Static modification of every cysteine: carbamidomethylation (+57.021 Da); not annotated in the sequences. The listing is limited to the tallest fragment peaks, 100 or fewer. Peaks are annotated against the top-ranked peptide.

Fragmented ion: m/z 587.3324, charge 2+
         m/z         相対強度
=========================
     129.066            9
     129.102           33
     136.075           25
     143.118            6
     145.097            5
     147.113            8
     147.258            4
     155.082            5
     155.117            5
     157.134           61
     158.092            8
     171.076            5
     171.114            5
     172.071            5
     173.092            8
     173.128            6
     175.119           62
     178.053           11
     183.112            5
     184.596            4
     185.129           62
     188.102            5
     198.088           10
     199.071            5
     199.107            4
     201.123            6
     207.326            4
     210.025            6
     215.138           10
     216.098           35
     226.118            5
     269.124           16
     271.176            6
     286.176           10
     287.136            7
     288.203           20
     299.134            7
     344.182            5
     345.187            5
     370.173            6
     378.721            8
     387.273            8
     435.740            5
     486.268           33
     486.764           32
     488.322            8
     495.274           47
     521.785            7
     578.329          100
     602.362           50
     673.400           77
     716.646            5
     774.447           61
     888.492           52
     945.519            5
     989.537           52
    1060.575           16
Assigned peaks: 175.12 (y1), 288.20 (y2), 387.27 (y3), 488.32 (y4), 602.36 (y5), 673.40 (y6), 774.45 (y7), 888.49 (y8), 989.54 (y9), 495.27 (y9++), 1060.58 (y10), 185.13 (b2), 286.18 (b3), 158.09 (y1-NH3), 271.18 (y2-NH3), 378.72 (y7-H2O++), 435.74 (y8-H2O++), 486.27 (y9-H2O++), 486.76 (y9-NH3++), 521.79 (y10-H2O++), 157.13 (a2), 578.33 (precursor-H2O++), 145.10 (int(AT-CO)), 155.08 (int(AT-H2O)), 173.09 (int(AT)), 173.13 (int(TV-CO)), 183.11 (int(TV-H2O)), 188.10 (int(TN-CO)), 198.09 (int(TN-H2O)), 201.12 (int(TV)), 216.10 (int(TN)), 269.12 (int(ATN-H2O)), 287.14 (int(ATN))
Assignment: LATNTANTVLR [confident, 99%]
Formula: C49H88N16O17 | Theoretical neutral mass: 1172.6513 Da | Precursor error: -0.9 ppm | Backbone bonds with an ion: 10 of 10 | From protein: T-complex protein 1 subunit theta (cct8, Q552J0) | Residues: 502-512

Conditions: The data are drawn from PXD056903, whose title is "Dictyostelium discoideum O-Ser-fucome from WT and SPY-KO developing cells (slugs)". The sample under study is from Dictyostelium discoideum. The sample: strain: AX3; genotype: wild type; treatment: immunoprecipitation with anti-O-Ser-fucose antibody; extract: anti-FOS immunoprecipitate. The proteins underwent trypsin digestion. Mass spectrometer Q Exactive Plus, fragmentation HCD.